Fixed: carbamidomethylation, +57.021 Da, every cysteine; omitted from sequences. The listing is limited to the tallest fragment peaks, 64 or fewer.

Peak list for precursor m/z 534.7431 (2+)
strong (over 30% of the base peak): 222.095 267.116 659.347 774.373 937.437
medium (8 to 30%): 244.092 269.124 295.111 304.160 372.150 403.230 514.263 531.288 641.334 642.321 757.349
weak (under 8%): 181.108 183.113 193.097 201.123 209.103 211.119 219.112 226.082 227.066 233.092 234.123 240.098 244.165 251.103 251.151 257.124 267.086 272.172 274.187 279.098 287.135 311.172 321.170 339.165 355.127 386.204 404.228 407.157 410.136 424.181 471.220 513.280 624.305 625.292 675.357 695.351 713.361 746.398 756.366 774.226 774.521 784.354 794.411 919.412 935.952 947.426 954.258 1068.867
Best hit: MYDQQVER - 99%
Mods: none
Elemental formula: C44H69N13O16S
Mass error: +1.0 ppm
Share of listed intensity explained: 75%
Protein: Uncharacterized protein (LMXM_08_29_1030, E9ALW9)
Location: 69-76
Interpreted peaks: 244.09 [int DQ]; 251.10 [int YD-28]; 257.12 [int QQ]; 267.12 [a2]; 279.10 [int YD]; 287.14 [y2-17]; 295.11 [b2]; 304.16 [y2]; 321.17 [y5-18^2+]; 372.15 [int DQQ]; 386.20 [y3-17]; 403.23 [y3]; 407.16 [int YDQ]; 410.14 [b3]; 471.22 [int DQQV]; 513.28 [y4-18]; 514.26 [y4-17]; 531.29 [y4]; 641.33 [y5-18]; 642.32 [y5-17]; 659.35 [y5]; 756.37 [y6-18]; 757.35 [y6-17]; 774.37 [y6]; 937.44 [y7]

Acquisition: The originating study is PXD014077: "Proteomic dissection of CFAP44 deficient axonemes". Organism: Leishmania mexicana MHOM/GT/2001/U1103. Conditions of this sample: strain: MHOM/GT/2001/U1103 Cas9 T7; material: flagellar skeletons (axonemes) of promastigotes; genotype: parental (Cas9 T7); extract: detergent- and salt-insoluble flagellar skeleton fraction. Proteins were proteolysed with trypsin. Fragmentation was carried out by HCD, with Q Exactive as the instrument.